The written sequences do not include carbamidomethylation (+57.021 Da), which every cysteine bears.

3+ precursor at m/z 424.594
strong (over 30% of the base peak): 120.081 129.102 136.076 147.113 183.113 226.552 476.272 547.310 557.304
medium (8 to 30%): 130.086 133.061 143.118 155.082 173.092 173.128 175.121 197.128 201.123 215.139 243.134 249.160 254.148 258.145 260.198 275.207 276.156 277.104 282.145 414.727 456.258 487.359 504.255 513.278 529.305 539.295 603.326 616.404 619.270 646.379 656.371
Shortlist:
#1 AREVTVELVKK (99%)
Modified residues: none; Formula: C56H102N16O17; Monoisotopic mass: 1270.7609 Da; Explained intensity: 38%; Cleavages seen: 6 of 10; Source protein: PSP1 C-terminal domain-containing protein (CBS1_09185, A0ABX5QTT0); Protein's organism: Fervidobacterium changbaicum; Measured neutral mass: 1270.760 Da; Order not fixed by the main ion series: A1-V4, L8-V9
Explained peaks:
- y1-H2O, 129.102
- y1-NH3, 130.086
- y1, 147.113
- y2, 275.207
- b4, 456.258
- y4, 487.359
- a5, 529.305
- b5-H2O, 539.295
- b5, 557.304
- y5, 616.404
- b6, 656.371

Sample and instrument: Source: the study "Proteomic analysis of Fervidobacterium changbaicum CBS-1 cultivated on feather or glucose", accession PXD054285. Organism of origin: Fervidobacterium changbaicum. The digest was prepared with trypsin. The mass spectrometer used for acquisition was Orbitrap Exploris 480.